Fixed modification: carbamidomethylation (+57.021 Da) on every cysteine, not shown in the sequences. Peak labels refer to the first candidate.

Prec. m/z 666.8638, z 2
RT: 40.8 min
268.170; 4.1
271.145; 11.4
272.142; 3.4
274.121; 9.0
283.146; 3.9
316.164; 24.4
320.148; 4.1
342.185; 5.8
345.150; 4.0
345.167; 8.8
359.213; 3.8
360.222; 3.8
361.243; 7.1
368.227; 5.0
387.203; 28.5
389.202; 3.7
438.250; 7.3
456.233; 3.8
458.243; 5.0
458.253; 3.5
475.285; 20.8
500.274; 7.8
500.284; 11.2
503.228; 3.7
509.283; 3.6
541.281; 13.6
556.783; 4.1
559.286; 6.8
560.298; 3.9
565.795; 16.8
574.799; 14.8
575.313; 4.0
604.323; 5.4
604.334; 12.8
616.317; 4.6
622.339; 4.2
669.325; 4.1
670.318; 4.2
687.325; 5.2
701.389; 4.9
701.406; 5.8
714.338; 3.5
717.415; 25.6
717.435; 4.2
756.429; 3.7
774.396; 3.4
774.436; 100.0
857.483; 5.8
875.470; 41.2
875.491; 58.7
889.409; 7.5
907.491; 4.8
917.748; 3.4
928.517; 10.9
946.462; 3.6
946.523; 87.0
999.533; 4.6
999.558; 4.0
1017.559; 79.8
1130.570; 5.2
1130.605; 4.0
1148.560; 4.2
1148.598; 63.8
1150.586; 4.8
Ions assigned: [(274.121, "internal MAA"), (316.164, "b3"), (359.213, "y6^2+"), (361.243, "y3"), (387.203, "b4"), (438.250, "y8^2+"), (458.243, "b5"), (458.253, "y4-NH3"), (475.285, "y4"), (500.274, "y10-H2O^2+"), (509.283, "y10^2+"), (541.281, "b6-H2O"), (559.286, "b6"), (565.795, "y11-H2O^2+"), (574.799, "y11^2+"), (604.334, "y5"), (616.317, "b7"), (622.339, "y12-H2O^2+"), (717.415, "y6"), (756.429, "y7-H2O"), (774.436, "y7"), (857.483, "y8-H2O"), (875.491, "y8"), (928.517, "y9-H2O"), (946.523, "y9"), (999.558, "y10-H2O"), (1017.559, "y10"), (1130.570, "y11-H2O"), (1148.598, "y11")]
Leading candidate: AIMAATGIENTIK (prob. 0.99)
Monoisotopic mass: 1331.7119 Da | Protein: H(2):CoB-CoM heterodisulfide,ferredoxin reductase subunit C (NEF87_001641, A0ABY6HPB4) | Observed mass: 1331.713 Da

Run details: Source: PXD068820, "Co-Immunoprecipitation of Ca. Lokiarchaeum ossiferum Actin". The analysed material came from Candidatus Lokiarchaeum ossiferum. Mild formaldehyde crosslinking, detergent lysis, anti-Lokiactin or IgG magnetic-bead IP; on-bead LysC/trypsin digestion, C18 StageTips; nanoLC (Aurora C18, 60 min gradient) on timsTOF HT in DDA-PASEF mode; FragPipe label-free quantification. The sample: material: formaldehyde-crosslinked cell lysate; treatment: IgG beads (control); extract: immunoprecipitation, on-bead digest. Peptides were generated by digestion with trypsin. Mass spectrometer: timsTOF HT.